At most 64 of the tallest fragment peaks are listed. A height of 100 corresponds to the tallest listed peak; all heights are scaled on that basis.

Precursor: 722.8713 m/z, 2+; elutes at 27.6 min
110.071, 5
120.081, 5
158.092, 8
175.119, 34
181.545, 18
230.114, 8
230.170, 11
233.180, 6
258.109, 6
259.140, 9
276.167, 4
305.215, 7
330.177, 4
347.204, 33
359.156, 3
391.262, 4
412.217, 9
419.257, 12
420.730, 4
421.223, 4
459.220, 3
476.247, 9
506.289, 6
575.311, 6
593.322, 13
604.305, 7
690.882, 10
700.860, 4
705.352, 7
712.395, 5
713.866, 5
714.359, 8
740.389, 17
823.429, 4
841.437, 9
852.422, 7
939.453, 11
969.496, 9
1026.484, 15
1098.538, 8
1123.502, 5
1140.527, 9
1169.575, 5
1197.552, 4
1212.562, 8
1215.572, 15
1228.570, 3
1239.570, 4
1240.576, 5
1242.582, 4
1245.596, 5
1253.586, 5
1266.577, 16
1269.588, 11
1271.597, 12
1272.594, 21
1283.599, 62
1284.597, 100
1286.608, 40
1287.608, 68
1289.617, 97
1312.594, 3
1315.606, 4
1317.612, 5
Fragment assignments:
mz,ion
175.119,y(1)
276.167,y(2)
347.204,y(3)
476.247,y(4)
604.305,y(5)
705.352,y(6)
852.422,y(7)
939.453,y(8)
1026.484,y(9)
419.257,b(1)
506.289,b(2)
593.322,b(3)
740.389,b(4)
841.437,b(5)
969.496,b(6)
1098.538,b(7)
1169.575,b(8)
158.092,y(1)-NH3
259.140,y(2)-NH3
330.177,y(3)-NH3
459.220,y(4)-NH3
575.311,b(3)-H2O
823.429,b(5)-H2O
1253.586,b(9)-NH3
391.262,a(1)
712.395,a(4)
713.866,precursor-H2O²⁺
714.359,precursor-NH3²⁺
359.156,internal TQE
120.081,imm F
305.215,tag ion
Best hit: (+304.21)-NSSFTQEATR [99%]
Modifications: a TMTpro tag on the N-terminus
Explained intensity: 33%
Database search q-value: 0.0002
Protein match: Tyrosine-protein phosphatase non-receptor type 4 (Ptpn4, Q9WU22)
Residues: 401-410
Species: Mus musculus
Stretches of unproven order: none

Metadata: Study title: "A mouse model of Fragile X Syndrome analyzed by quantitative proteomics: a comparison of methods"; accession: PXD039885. Organism of origin: Mus musculus. The sample was digested using trypsin. The instrument was Orbitrap Eclipse, and the fragmentation method was HCD.